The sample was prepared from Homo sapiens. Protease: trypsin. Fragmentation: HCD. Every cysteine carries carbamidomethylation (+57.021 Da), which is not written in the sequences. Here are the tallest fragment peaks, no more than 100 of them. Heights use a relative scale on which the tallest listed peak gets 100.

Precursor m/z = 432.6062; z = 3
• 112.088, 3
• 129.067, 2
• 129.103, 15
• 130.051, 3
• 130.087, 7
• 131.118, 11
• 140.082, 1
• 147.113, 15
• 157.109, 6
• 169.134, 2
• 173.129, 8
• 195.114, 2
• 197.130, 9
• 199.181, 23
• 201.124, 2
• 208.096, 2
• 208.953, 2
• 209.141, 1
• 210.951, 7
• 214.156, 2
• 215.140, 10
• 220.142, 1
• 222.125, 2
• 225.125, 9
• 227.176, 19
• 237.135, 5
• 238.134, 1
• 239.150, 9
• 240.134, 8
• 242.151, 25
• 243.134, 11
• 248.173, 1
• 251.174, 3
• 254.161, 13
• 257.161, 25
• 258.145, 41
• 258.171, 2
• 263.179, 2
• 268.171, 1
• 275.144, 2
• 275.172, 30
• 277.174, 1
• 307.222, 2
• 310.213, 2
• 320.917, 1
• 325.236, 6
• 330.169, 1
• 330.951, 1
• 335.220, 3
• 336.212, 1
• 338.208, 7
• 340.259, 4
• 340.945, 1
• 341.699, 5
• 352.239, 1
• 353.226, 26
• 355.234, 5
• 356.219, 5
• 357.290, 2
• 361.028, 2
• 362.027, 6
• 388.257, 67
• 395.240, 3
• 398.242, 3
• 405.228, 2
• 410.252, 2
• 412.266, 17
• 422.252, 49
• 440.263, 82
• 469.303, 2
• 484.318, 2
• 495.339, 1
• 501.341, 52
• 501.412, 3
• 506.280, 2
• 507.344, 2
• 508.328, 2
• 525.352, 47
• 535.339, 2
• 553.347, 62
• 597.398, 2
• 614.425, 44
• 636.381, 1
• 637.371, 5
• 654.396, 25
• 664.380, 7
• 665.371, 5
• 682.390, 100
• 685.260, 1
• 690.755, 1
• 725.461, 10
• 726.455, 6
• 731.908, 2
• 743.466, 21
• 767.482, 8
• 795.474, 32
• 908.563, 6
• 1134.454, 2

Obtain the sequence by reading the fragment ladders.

The precursor appears at m/z 432.6062 with charge 3+; its neutral mass is 1294.797 Da.

Reading the y ions from the C-terminus, with water plus a proton (19.018) as the start:
y1 147.113: +128.095 = K
y2 275.172: +128.059 = Q
y3 388.257: +113.085 = L/I
y4 501.341: +113.084 = L/I
y5 614.425: +113.084 = L/I
y6 743.466: +129.041 = E
From the end of the y ladder to the whole peptide (MH+): 552.34 = an unresolved gap

Take a proton (1.007) as the start and read the b series from the N-terminus:
b2 254.161: +253.154 = a gap consistent with P + R
b4 440.263: +186.102 = a gap consistent with S + V
b5 553.347: +113.084 = L/I
b6 682.390: +129.043 = E
b7 795.474: +113.084 = L/I
b8 908.563: +113.089 = L/I
Whole peptide (MH+, less water) minus the last b ion: 369.23 = an unresolved gap

So far the sequence reads [253.154 Da][186.102 Da]LELLLQK, with masses in place of the unread parts. L stands for leucine or isoleucine, which have the same mass.

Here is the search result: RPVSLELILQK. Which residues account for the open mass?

The gap of 253.154 is RP, calculated 253.154.
The gap of 186.102 is VS, calculated 186.100.
The whole peptide comes to 1294.797 Da, against 1294.797 measured.

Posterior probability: 99%
What each peak is:
682.390	b6
440.263	b4
388.257	y3
553.347	b5
501.341	y4
422.252	b4-18
525.352	a5
614.425	y5
258.145	y2-17
795.474	b7
275.172	y2
242.151	internal LQ
654.396	a6
257.161	y2-18
199.181	internal LI-28
743.466	y6
227.176	internal LI
412.266	a4
147.113	y1
129.103	y1-18
254.161	b2
243.134	internal LE
725.461	y6-18
215.140	internal LE-28
197.130	internal PV
225.125	internal LE-18
173.129	internal SL-28
767.482	a7
130.087	y1-17
664.380	b6-18
338.208	internal LEL-18
325.236	a3
908.563	b8
341.699	b6^2
356.219	internal LEL
237.135	b2-17
355.234	internal ILQ
340.259	internal LIL
112.088	immonium R-17
398.242	b7^2
335.220	b3-18
251.174	y4^2
597.398	y5-17
169.134	internal PV-28
535.339	b5-18
201.124	internal SL
484.318	y4-17
469.303	internal LELI
214.156	internal LQ-28
268.171	b5-18^2
277.174	b5^2
330.169	internal SLE